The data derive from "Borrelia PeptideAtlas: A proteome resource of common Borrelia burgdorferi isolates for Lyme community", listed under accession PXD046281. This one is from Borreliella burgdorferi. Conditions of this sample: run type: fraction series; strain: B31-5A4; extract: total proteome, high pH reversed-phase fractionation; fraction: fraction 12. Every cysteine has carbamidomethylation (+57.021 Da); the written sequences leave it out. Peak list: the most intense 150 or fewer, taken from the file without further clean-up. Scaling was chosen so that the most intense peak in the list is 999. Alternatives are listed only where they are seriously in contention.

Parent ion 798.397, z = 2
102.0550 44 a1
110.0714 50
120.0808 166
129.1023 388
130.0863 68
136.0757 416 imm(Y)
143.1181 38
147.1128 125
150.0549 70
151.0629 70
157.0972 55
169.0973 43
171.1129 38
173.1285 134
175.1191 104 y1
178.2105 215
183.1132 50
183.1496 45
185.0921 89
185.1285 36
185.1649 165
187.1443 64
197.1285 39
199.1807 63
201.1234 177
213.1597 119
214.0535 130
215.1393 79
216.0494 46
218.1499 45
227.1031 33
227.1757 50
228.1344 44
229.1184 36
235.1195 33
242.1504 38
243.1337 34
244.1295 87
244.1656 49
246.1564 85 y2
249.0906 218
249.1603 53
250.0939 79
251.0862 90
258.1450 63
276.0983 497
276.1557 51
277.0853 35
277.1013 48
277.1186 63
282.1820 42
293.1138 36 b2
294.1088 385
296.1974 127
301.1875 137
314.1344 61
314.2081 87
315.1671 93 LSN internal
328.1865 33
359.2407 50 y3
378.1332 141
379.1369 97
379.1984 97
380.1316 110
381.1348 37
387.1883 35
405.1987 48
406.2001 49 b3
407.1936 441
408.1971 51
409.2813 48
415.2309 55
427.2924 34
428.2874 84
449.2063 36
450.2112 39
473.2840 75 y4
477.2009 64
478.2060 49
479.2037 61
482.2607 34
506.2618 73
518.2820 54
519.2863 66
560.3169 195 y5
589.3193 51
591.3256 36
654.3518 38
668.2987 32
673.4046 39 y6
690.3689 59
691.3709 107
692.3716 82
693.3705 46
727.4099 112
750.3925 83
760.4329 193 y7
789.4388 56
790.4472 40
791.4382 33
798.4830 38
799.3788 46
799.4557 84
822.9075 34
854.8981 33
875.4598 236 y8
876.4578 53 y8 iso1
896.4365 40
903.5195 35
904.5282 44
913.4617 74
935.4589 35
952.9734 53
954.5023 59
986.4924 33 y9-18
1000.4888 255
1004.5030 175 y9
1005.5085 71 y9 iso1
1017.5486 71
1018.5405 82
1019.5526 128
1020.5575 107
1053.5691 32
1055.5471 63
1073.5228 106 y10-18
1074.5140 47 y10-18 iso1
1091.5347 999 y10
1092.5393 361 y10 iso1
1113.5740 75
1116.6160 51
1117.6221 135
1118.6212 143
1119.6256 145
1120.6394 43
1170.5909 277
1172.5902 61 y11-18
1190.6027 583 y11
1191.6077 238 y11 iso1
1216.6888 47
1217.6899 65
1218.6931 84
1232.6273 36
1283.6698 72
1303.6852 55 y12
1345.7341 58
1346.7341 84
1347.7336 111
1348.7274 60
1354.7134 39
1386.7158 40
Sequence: [+42.0106]-SYIVSEDSLSNIAR (high)
Calculated monoisotopic mass: 1594.7839 Da
Backbone bonds with an ion: 12 of 13
Observed mass: 1594.779 Da